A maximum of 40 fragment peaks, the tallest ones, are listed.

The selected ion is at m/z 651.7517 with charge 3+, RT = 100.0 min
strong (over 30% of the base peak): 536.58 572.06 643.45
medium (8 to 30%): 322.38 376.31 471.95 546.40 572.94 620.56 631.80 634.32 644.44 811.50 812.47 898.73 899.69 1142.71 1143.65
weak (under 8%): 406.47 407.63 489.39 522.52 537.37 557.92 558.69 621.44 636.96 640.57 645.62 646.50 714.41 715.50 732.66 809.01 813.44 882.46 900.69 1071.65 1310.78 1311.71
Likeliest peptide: [TMT6plex]-K[TMT6plex]IIEEAPAPGIK[TMT6plex] - very high, 99%
Elemental formula: C82[13C]12H160N17[15N]3O23 | Calculated mass: 1952.2279 Da | Precursor mass error: +2.8 ppm | Cleavages seen: 8 of 11 | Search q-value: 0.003 | Protein: Methylcrotonoyl-CoA carboxylase subunit alpha, mitochondrial (MCCC1, Q96RQ3) | Residues: 284-295 | Taxon: Homo sapiens | Measured neutral mass: 1952.233 Da | Cleavage: one end was not made by the enzyme
Fragment matches:
| m/z | ion |
|---|---|
| 322.38 | y4 2+ |
| 376.31 | y1 |
| 406.47 | y6 2+ |
| 471.95 | b4 2+ |
| 489.39 | y2 |
| 536.58 | b5 2+ |
| 546.40 | y3 |
| 572.06 | b6 2+ |
| 620.56 | b7 2+ |
| 643.45 | y4 |
| 644.44 | y4 isotope |
| 714.41 | y5 |
| 811.50 | y6 |
| 812.47 | y6 isotope |
| 882.46 | y7 |
| 1071.65 | b5 |
| 1142.71 | b6 |
| 1310.78 | b8 |
| 1311.71 | b8 isotope |

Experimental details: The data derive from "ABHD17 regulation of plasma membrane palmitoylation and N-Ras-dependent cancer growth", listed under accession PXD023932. The material is from Homo sapiens. The sample: strain: OCI-AML3; material: cells. Peptides were generated by digestion with trypsin. Fragmentation technique: CID. The fragment scans are low resolution (about ±0.5 m/z).